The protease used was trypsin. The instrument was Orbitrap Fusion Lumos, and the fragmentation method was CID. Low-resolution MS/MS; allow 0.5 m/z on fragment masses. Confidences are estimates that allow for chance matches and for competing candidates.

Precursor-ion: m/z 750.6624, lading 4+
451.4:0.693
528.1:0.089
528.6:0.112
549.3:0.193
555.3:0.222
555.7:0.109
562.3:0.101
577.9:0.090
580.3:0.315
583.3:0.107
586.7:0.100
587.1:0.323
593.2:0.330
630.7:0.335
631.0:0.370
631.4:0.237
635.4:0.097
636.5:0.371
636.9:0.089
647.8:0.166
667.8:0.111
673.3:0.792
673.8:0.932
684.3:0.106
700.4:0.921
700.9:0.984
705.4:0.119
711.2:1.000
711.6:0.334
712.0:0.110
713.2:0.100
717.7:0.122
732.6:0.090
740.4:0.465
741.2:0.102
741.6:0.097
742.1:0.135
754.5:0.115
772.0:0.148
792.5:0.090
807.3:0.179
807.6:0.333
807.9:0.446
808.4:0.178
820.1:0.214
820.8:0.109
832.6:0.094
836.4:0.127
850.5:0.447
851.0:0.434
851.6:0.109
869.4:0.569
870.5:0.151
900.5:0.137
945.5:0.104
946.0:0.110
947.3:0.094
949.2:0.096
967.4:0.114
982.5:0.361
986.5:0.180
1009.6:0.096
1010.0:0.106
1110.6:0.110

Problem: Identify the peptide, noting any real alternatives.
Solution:
#1 [TMTpro]-LK[TMTpro]EADEMHTLLQLEC[Carbamidomethyl]EK[TMTpro] (99%)

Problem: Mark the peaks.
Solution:
y1 451.4
y4 869.4
y3 740.4
b2 or b16+++ 850.5
y5 982.5
b11+++ 630.7
b15+++ 807.6
b10+++ 593.2
y2 580.3
b6++ 647.8
y4 isotope 870.5
y6 1110.6
b12++ 1010.0
b11++ 945.5
y3 isotope 741.2
b9++ or b2-H2O 832.6

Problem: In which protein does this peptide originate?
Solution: Kinectin (KTN1, Q86UP2), residues 1122 to 1138.

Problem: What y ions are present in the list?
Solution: y1, y2, y3, y4, y5 and y6.

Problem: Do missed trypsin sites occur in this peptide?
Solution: 1 found, after K2.

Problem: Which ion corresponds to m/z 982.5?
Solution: What appears at m/z 982.5 is y5, namely the last 5 residues (LECEK), charge 1+.